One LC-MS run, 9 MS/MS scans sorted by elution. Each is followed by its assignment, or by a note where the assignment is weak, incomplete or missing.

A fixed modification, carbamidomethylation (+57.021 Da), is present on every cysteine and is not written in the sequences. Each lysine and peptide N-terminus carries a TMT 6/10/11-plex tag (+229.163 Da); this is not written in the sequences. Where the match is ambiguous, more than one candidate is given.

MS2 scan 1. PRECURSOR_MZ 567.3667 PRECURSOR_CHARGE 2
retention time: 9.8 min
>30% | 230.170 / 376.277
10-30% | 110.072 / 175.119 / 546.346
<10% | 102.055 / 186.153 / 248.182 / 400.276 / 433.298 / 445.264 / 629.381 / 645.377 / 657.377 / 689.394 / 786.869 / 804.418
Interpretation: unassigned

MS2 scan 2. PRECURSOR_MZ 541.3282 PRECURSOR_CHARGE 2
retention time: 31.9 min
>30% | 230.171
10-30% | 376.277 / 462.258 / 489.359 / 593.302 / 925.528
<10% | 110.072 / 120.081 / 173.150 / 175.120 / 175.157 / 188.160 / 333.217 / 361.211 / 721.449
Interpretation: unassigned

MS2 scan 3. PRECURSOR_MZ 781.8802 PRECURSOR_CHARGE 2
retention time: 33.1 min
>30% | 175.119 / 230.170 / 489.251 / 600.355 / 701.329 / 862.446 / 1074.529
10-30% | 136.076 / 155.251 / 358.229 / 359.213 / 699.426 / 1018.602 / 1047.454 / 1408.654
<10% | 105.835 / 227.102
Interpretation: no peptide assigned

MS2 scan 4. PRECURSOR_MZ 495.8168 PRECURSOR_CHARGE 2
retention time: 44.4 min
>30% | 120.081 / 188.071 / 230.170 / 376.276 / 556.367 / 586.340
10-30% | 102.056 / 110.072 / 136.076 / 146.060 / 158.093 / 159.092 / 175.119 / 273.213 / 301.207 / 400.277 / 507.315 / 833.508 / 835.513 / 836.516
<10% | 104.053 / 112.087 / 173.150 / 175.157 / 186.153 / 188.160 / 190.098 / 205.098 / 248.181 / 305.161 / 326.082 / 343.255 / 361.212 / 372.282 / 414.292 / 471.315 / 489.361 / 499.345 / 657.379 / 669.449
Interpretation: AVVGLFR [strong]
Modified residues: only the fixed ones; Share of listed intensity explained: 44%; Order not shown by the fragments: none
Fragment assignments:
cleaved tag 230.170
Imm-F 120.081
b4 556.367
b1 301.207
y1 175.119
a1 273.213
b2 400.277
y1-NH3 158.093
y2-NH3 305.161
b5 669.449
Imm-R-NH3 112.087
b3 499.345
a2 372.282

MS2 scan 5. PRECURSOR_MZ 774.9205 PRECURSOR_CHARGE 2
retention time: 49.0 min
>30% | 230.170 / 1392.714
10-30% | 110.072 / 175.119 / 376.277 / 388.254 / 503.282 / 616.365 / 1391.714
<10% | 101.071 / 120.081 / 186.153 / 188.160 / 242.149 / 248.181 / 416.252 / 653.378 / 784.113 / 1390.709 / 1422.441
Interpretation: unknown

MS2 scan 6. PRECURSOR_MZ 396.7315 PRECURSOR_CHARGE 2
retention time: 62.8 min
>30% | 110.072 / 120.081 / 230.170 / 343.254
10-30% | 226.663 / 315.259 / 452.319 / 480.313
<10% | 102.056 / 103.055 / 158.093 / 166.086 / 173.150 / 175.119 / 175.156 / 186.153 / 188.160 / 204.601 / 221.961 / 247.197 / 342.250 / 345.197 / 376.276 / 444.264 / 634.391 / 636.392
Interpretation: unassigned

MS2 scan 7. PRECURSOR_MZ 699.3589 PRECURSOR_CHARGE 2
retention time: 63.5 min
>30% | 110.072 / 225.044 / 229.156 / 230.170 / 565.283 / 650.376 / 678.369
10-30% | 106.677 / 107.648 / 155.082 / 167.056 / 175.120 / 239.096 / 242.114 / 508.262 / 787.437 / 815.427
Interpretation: no peptide assigned

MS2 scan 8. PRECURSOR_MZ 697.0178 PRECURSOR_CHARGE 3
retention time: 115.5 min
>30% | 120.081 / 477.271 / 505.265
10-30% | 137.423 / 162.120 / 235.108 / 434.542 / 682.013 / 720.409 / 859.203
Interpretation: SGMISSLDFSDIMSTIR [weak]
Fragment assignments:
b3 505.265
Imm-F 120.081
a3 477.271
y6 720.409
FS internal 235.108

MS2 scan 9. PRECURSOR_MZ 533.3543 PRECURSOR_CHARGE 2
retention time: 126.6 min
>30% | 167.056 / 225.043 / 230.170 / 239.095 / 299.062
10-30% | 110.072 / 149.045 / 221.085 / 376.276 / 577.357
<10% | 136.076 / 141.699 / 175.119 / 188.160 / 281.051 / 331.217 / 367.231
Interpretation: none found

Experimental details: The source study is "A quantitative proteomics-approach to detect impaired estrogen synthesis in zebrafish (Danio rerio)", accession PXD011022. Source species: Danio rerio. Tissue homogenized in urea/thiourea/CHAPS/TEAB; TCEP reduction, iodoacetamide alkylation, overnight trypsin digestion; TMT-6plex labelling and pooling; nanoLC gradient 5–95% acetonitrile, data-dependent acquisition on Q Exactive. Recorded for this sample: material: testis; time: 21 days exposure. Protein digestion was performed with trypsin. Instrument of acquisition: Q Exactive.